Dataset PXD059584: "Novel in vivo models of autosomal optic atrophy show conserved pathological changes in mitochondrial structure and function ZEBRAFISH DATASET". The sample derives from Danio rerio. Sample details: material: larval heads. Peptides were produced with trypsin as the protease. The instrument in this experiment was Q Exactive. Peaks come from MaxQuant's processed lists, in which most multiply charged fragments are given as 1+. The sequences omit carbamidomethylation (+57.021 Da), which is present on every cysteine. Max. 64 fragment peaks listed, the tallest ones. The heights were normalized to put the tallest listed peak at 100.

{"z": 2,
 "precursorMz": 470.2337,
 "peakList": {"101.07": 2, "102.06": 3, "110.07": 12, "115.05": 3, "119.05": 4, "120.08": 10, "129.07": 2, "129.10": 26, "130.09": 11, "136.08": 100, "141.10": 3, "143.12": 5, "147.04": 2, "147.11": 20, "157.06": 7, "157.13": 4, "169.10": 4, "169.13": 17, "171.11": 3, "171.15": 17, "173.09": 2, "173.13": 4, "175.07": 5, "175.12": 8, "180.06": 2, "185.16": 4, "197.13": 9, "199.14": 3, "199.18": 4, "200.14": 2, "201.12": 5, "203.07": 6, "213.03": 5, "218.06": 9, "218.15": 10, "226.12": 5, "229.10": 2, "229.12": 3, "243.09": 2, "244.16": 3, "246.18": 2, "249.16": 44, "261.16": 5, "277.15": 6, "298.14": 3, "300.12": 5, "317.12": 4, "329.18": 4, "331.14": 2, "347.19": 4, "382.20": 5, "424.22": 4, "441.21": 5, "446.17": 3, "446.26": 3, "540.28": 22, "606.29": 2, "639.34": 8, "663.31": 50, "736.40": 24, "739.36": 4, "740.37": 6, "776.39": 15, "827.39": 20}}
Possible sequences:
- YLGCVEAK	99%
Modifications: only the fixed ones
Formula: C41H66N10O13S
Precursor mass error: -0.3 ppm
Explained intensity: 55%
Bond coverage: 7 of 7
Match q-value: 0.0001
Precursor neutral mass: 938.453 Da
Order taken from the database: none
Peak assignments: 102.06 = E immonium, 129.10 = y1-H2O+, 130.09 = y1-NH3+, 136.08 = Y immonium, 143.12 = internal-LG-CO, 147.11 = y1+, 171.11 = internal-LG, 200.14 = y2-H2O+, 201.12 = y2-NH3+, 218.06 = internal-GC, 218.15 = y2+, 229.12 = internal-VE, 249.16 = a2+, 277.15 = b2+, 329.18 = y3-H2O+, 331.14 = internal-LGC, 347.19 = y3+, 446.17 = internal-GCVE, 446.26 = y4+, 606.29 = y5+, 663.31 = y6+, 776.39 = y7+